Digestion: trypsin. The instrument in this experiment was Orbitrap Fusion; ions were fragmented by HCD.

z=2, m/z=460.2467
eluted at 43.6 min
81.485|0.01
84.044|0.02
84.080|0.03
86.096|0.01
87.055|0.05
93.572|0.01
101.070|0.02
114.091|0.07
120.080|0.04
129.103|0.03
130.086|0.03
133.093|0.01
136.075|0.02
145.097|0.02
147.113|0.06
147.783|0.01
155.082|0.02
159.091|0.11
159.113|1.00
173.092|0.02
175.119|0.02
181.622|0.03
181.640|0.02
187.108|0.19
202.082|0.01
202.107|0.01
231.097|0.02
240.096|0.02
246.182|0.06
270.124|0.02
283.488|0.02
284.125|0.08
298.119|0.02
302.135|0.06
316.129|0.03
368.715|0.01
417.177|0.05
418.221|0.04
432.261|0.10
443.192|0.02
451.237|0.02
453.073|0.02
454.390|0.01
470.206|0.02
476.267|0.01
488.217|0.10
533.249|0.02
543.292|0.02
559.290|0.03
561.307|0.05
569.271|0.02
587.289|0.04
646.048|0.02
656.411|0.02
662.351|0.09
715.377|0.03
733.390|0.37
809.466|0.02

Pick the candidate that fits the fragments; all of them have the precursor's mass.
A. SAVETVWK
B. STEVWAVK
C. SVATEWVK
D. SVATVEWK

Answer: C
The b and y ion matches total 3 for A, 2 for B, 7 for C and 5 for D.

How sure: confident
Assignments: 147.113: y1 +K | 246.182: y2 +V | 432.261: y3 +W | 561.307: y4 +E | 662.351: y5 +T | 733.390: y6 +A | 187.108: b2 +SV | 129.103: y1-H2O | 130.086: y1-NH3 | 543.292: y4-H2O | 715.377: y6-H2O | 159.113: a2 | 451.237: parent-H2O^2+ | 145.097: int(AT-CO) | 155.082: int(AT-H2O) | 173.092: int(AT) | 231.097: int(TE) | 284.125: int(ATE-H2O) | 298.119: int(EW-H2O) | 302.135: int(ATE) | 316.129: int(EW) | 417.177: int(TEW) | 488.217: int(ATEW) | 84.044: imm E-H2O | 84.080: imm K-NH3 | 159.091: imm W